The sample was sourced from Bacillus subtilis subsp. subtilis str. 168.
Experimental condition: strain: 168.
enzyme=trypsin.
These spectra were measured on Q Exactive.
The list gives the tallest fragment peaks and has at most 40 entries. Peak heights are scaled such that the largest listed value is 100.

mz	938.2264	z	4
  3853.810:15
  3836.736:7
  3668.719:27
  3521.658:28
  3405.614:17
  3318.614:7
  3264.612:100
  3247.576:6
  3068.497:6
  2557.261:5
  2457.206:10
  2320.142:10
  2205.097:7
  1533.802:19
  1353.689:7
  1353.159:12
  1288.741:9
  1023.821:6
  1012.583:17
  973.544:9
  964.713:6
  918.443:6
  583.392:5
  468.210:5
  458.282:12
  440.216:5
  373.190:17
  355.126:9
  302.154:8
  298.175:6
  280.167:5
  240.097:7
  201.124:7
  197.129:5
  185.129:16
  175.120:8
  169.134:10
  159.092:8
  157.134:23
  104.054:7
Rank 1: ALMGLPVTYVFTHDSIAVGEDGPTHEPVEQLASLR
Estimated confidence: highly likely
Chemical formula: C167H261N43O53S
Calculated mass: 3748.8771 Da
Error: -0.2 ppm
Bond coverage: 11 of 34
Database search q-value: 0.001
Organism: Bacillus subtilis
Precursor neutral mass: 3748.876 Da
Termini: one end was not made by the enzyme
Assignments: 175.120 is y1; 1012.583 is y9; 1533.802 is y14; 2205.097 is y21; 2320.142 is y22; 2457.206 is y23; 1353.159 is y25++; 3068.497 is y28; 3264.612 is y30; 185.129 is b2; 373.190 is b4; 3247.576 is y30-NH3; 157.134 is a2; 169.134 is PV-CO internal; 197.129 is PV internal; 201.124 is VT internal; 280.167 is PVT-H2O internal; 298.175 is PVT internal; 302.154 is LMG internal; 104.054 is immonium M